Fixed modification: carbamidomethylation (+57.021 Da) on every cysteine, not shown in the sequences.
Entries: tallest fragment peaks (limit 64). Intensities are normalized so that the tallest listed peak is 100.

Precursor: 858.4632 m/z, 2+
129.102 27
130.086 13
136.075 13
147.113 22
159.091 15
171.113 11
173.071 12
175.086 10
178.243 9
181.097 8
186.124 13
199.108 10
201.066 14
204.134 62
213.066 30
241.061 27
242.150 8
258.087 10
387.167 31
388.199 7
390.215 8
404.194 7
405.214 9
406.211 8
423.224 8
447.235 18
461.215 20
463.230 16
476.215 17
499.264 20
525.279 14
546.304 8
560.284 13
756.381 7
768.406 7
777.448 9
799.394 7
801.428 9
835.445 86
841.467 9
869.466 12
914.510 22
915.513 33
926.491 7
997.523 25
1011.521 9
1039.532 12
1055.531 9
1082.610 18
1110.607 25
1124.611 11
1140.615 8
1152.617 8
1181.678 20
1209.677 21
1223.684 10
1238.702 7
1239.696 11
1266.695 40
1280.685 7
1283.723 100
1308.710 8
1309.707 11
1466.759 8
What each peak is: 147.113: y1+ | 204.134: y2+ | 406.211: y3+ | 463.230: y4+ | 499.264: b4+ | 756.381: b6+ | 869.466: b7+ | 926.491: b8+ | 1140.615: b10+ | 129.102: y1-H2O+ | 130.086: y1-NH3+ | 186.124: y2-H2O+ | 388.199: y3-H2O+ | 841.467: a7+ | 159.091: immonium W
Possible peptides: {"INRDWAIGTILGW[+15.9949]GK": "70%"}

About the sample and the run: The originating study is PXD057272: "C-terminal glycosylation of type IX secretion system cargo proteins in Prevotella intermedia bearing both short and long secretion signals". The sample material stems from Prevotella intermedia ATCC 25611 = DSM 20706. The sample: strain: ATCC 25611; medium: brain-heart infusion and tryptic soy broth with hemin, vitamin K and cysteine; time: 24 h growth. The peptides come from proteins digested with trypsin. The measurements were made on Orbitrap Fusion Lumos.